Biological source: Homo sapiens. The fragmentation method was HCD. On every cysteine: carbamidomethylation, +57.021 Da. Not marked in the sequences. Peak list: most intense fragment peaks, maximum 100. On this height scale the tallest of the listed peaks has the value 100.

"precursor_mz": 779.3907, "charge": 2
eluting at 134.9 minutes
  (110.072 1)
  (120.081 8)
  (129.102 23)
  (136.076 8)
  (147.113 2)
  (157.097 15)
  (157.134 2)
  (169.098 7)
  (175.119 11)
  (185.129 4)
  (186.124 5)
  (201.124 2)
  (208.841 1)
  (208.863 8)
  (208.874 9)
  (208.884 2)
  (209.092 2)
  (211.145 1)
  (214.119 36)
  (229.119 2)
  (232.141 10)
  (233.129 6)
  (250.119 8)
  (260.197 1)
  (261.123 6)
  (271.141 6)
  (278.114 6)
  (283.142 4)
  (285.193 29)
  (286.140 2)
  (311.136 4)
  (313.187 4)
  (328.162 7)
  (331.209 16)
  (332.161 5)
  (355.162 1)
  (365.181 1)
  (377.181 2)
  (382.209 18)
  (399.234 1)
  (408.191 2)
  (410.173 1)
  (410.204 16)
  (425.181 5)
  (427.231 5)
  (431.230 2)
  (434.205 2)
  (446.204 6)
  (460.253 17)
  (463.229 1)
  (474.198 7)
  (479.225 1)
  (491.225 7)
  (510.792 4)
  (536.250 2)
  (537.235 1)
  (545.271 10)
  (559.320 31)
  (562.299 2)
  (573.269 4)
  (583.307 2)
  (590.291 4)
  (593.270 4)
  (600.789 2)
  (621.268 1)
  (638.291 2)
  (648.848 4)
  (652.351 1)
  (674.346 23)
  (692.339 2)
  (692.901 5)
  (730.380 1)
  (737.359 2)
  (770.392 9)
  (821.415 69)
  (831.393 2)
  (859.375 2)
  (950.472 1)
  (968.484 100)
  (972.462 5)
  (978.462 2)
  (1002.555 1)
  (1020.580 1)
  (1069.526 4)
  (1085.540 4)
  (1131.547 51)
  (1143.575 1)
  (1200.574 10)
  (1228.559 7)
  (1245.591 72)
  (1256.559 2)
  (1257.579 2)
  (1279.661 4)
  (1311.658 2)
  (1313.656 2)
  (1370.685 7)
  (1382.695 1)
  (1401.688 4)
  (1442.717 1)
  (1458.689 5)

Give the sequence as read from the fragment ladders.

The uncharged mass of the precursor at m/z 779.3907 (2+) is 1556.767 Da.

From the C-terminus, the y series, with water plus one proton (19.018) as its origin:
y1 175.119: +156.101 = R
y2 232.141: +57.022 = G
y3 331.209: +99.068 = V
y4 460.253: +129.044 = E
y5 559.320: +99.067 = V
y6 674.346: +115.026 = D
y7 821.415: +147.069 = F
y8 968.484: +147.069 = F
y9 1131.547: +163.063 = Y
y10 1245.591: +114.044 = N
y 1401.688: +156.097 = maybe R, or G + V; order not shown
Subtracting the last y ion from MH+: 156.09 = maybe R, or G + V; order not shown

b ions read from the N-terminal end; the starting point is a proton (1.007):
b 157.097: +156.090 = maybe R, or G + V; order not shown
b 214.119: +57.022 = G
b 313.187: +99.068 = V
b 427.231: +114.044 = N
b 590.291: +163.060 = Y
b 737.359: +147.068 = F

So far the sequence reads <156.090>GVNYFFDVEVGR, with masses in place of the unread parts.

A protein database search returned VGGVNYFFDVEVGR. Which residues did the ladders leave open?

The gap of 156.090 is VG, calculated 156.090.
The whole peptide comes to 1556.762 Da, against 1556.767 measured.

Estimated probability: 99%
Ion assignments:
mz,ion
120.081,imm. F
129.102,a2
136.076,imm. Y
157.097,b2
175.119,y1
186.124,a3
201.124,int. VE-CO
214.119,b3
229.119,int. VE
232.141,y2
250.119,int. NY-CO
271.141,int. GVN
278.114,int. NY
283.142,int. YF-CO
285.193,a4
286.140,int. EVG
311.136,int. YF
313.187,b4
328.162,int. GGVN
331.209,y3
377.181,int. VNY
399.234,a5
410.173,int. FFD
410.204,b5-NH3
425.181,int. NYF
427.231,b5
434.205,int. GVNY
460.253,y4
559.320,y5
562.299,a6
573.269,b6-NH3
590.291,b6
674.346,y6
692.339,y12-H2O++
737.359,b7
821.415,y7
950.472,y8-H2O
968.484,y8
1131.547,y9
1228.559,y10-NH3
1245.591,y10
1401.688,y12
1458.689,y13